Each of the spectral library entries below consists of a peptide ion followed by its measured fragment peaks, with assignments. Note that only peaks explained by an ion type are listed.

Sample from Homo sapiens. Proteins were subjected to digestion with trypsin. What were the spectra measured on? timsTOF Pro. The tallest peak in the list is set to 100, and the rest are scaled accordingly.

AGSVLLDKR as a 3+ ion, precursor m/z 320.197
286.186 [10] = y(2)-NH3 | 303.216 [92] = y(2) | 315.168 [6] = b(4) | 418.243 [14] = y(3) | 531.329 [44] = y(4)
627.384 [26] = y(5)-NH3 | 644.411 [100] = y(5) | 743.478 [8] = y(6)
Assignment confidence: very strong, 99%

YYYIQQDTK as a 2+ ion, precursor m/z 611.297
299.140 [45] = a(2) | 327.135 [19] = b(2) | 363.185 [9] = y(3) | 440.220 [6] = int YYI | 473.201 [3] = int QQDT
473.241 [6] = y(4)-H2O | 474.221 [8] = y(4)-NH3 | 490.201 [14] = b(3) | 491.245 [19] = y(4) | 533.274 [5] = int YIQQ
601.297 [19] = y(5)-H2O | 602.281 [18] = parent-H2O²⁺ | 619.306 [43] = y(5) | 732.392 [45] = y(6) | 877.443 [4] = y(7)-H2O
878.411 [4] = y(7)-NH3 | 895.452 [100] = y(7) | 1058.512 [24] = y(8)
Assignment confidence: very strong, 99%